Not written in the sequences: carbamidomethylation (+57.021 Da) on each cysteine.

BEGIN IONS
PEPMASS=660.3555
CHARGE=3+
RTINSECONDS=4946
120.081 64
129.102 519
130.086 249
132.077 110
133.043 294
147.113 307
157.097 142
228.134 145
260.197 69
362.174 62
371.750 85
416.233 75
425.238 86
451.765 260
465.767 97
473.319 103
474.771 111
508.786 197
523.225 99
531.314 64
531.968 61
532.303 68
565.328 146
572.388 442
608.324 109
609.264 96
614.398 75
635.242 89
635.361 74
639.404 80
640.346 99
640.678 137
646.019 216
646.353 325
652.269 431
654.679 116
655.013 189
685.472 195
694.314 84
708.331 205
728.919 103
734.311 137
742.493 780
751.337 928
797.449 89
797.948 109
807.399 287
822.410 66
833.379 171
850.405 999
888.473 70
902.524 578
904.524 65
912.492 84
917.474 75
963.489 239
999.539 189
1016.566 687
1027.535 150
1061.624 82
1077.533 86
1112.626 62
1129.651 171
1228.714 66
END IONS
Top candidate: [+43.0058]-LNDHEVVINCGIVRGLK
Chance of being right: 0.90
Formula: C84H143N27O26S
Calculated mass: 1978.0418 Da
Mass error: +1.4 ppm
Backbone bonds with an ion: 14 of 16
Protein match: Protein enabled (LOC113505047, A0A7E5WRE6)
Organism: Trichoplusia ni
Observed mass: 1978.045 Da
Order not shown by the fragments: N2-D3, R14-G15
Ion assignments:
y1: 147.113
y2: 260.197
y4: 473.319
y5: 572.388
y6: 685.472
y7: 742.493
y7^2+: 371.750
y8: 902.524
y8^2+: 451.765
y9: 1016.566
y9^2+: 508.786
y10: 1129.651
y10^2+: 565.328
y11: 1228.714
y13^2+: 728.919
y14^2+: 797.449
y14^3+: 531.968
y16^3+: 608.324
b1: 157.097
b4: 523.225
b5: 652.269
b6: 751.337
b7: 850.405
b8: 963.489
b9: 1077.533
y1-NH3: 130.086
y9-NH3: 999.539
y10-NH3: 1112.626
b5-NH3: 635.242
b6-NH3: 734.311
b7-NH3: 833.379
a1: 129.102
a7: 822.410
p-NH3^3+: 654.679
internal IN: 228.134
immonium C(cam): 133.043
y14^3+ isotope: 532.303
p-NH3^3+ isotope: 655.013
y14^2+ isotope: 797.948

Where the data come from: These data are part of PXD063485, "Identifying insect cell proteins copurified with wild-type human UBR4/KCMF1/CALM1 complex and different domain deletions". The origin of the sample is Trichoplusia ni. Conditions of this sample: strain: High Five cells; material: purified recombinant human UBR4/KCMF1/CALM1 complex with copurified insect proteins; extract: HisTrap affinity and size-exclusion purification. Digested with trypsin. Data were collected with HCD fragmentation on Orbitrap Exploris 480.